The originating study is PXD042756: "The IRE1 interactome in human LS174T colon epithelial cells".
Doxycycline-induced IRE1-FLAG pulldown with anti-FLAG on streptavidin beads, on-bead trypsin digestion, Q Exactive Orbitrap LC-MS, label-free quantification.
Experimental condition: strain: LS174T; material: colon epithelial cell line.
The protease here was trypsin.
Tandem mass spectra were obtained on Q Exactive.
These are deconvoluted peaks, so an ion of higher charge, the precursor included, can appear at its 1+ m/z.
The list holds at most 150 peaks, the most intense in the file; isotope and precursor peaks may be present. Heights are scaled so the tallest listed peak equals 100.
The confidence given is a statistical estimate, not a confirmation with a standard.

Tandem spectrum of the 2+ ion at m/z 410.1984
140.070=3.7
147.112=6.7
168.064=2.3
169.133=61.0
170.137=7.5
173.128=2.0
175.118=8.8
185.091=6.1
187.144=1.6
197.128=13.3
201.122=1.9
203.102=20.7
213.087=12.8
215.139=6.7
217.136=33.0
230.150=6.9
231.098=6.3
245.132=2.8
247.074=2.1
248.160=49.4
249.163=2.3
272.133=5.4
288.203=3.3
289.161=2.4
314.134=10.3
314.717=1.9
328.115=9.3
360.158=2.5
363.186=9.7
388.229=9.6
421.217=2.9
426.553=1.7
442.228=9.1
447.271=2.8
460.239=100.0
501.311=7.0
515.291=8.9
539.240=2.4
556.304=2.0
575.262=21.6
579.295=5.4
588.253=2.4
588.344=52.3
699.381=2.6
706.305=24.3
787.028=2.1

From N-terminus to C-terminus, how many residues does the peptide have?
A total of 7 residues.

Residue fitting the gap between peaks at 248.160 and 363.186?
A gap of 115.026 fits aspartate (D), residue mass 115.027.

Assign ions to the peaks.
147.112 y_1 +K, 248.160 y_2 +T, 363.186 y_3 +D, 460.239 y_4 +P, 575.262 y_5 +D, 706.305 y_6 +M, 245.132 b_2 +LM, 360.158 b_3 +D, 230.150 y_2-H2O, 442.228 y_4-H2O, 217.136 a_2, 185.091 int DP-CO, 213.087 int DP, 247.074 int MD, 314.134 int PDT, 328.115 int DPD, 249.163 y_2+i

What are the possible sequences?
LMDPDTK, almost certain, 99%